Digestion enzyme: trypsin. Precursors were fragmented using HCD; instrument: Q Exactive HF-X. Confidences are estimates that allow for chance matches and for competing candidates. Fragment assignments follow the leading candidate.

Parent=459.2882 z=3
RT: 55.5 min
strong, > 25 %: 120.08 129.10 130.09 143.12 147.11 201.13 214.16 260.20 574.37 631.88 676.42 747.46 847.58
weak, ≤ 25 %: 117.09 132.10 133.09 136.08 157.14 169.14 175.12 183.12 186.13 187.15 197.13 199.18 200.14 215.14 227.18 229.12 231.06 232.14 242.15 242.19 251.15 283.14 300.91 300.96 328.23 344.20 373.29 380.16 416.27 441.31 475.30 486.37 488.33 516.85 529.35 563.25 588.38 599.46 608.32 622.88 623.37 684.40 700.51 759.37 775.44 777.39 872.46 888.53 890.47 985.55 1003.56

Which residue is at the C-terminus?
It is lysine (K).

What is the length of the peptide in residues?
Its length is 12 residues.

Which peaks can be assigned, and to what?
147.11 y1 | 260.20 y2 | 373.29 y3 | 187.15 y3++ | 486.37 y4 | 599.46 y5 | 700.51 y6 | 847.58 y7 | 516.85 y9++ | 574.37 y10++ | 631.88 y11++ | 229.12 b2 | 777.39 b7 | 890.47 b8 | 1003.56 b9 | 129.10 y1-H2O | 130.09 y1-NH3 | 242.19 y2-H2O | 622.88 y11-H2O++ | 623.37 y11-NH3++ | 872.46 b8-H2O | 985.55 b9-H2O | 201.13 a2 | 186.13 int GK | 197.13 int TL-H2O | 199.18 int LL-CO | 215.14 int TL | 227.18 int LL | 231.06 int DD | 328.23 int TLL | 441.31 int TLLI | 475.30 int FTLL | 120.08 imm F

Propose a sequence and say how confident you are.
LDDGKFTLLIIK 90%

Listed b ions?
b2, b7, b8 and b9.